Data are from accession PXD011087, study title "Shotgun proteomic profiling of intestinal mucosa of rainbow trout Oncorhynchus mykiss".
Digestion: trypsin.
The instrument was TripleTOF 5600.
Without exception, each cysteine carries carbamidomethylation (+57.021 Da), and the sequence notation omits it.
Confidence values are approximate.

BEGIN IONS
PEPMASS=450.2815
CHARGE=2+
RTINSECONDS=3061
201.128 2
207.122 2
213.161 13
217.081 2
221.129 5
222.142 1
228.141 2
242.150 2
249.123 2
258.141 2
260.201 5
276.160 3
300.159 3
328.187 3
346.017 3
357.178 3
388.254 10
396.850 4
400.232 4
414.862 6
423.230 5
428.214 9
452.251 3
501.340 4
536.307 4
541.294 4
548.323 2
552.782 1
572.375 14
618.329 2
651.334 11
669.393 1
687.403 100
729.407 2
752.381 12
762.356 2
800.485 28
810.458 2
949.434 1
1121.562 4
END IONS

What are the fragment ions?
y2 +IK (260.201) | y4 +GA (388.254) | y5 +L (501.340) | y6 +A (572.375) | y7 +D (687.403) | y8 +L (800.485) | b2 +VL (213.161) | b3 +D (328.187) | y7-H2O (669.393) | internal-ALG (242.150) | internal-DALG (357.178)

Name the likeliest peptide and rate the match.
VLDALGAIK (prob. 0.99)